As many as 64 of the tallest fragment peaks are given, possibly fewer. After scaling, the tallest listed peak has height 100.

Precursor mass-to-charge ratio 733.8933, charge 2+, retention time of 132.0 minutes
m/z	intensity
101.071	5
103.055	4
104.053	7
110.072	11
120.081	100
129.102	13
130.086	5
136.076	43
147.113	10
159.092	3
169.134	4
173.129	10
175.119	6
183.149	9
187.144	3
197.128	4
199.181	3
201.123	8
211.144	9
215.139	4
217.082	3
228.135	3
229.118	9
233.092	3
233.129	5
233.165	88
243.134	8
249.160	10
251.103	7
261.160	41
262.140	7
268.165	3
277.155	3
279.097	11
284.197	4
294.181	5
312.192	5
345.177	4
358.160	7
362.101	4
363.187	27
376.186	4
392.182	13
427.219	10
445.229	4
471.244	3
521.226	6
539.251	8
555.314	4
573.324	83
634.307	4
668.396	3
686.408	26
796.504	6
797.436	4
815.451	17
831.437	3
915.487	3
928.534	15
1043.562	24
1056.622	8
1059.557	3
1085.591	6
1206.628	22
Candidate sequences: {"FLYDLELPITDK": "firm"}
Precursor mass error: +1.1 ppm
Share of listed intensity explained: 86%
Cleavages seen: 9 of 11
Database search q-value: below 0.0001
Measured neutral mass: 1465.772 Da
Stretches of unproven order: F1-L2, P8-I9
Fragment annotation:
F immonium	120.081
a2	233.165
y5	573.324
Y immonium	136.076
b2	261.160
y3	363.187
y6	686.408
y9	1043.562
y10	1206.628
y7	815.451
y8	928.534
LYD internal	392.182
y1-H2O	129.102
YD internal	279.097
PITD internal	427.219
LY-CO internal	249.160
y1	147.113
LP-CO internal	183.149
DL internal	229.118
LP internal	211.144
DL-CO internal	201.123
LE internal	243.134
b4	539.251
DLE internal	358.160
y2	262.140
YD-CO internal	251.103
YDLE internal	521.226
y1-NH3	130.086
PIT internal	312.192
PIT-H2O internal	294.181
y5-H2O	555.314
y7-H2O	797.436
IT internal	215.139
IT-H2O internal	197.128
y3-H2O	345.177
DLEL internal	471.244
TD internal	217.082
y6-H2O	668.396
IT-CO internal	187.144
LY internal	277.155

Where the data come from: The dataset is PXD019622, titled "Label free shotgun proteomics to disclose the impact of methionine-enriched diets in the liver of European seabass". Origin (species): Dicentrarchus labrax. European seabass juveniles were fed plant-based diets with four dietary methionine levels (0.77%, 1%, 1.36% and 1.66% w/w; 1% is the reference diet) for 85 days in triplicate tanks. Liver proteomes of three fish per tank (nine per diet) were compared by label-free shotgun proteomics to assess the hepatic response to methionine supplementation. Sample conditions: material: liver; time: 85 days of feeding. The peptides come from proteins digested with trypsin. Acquired on Q Exactive.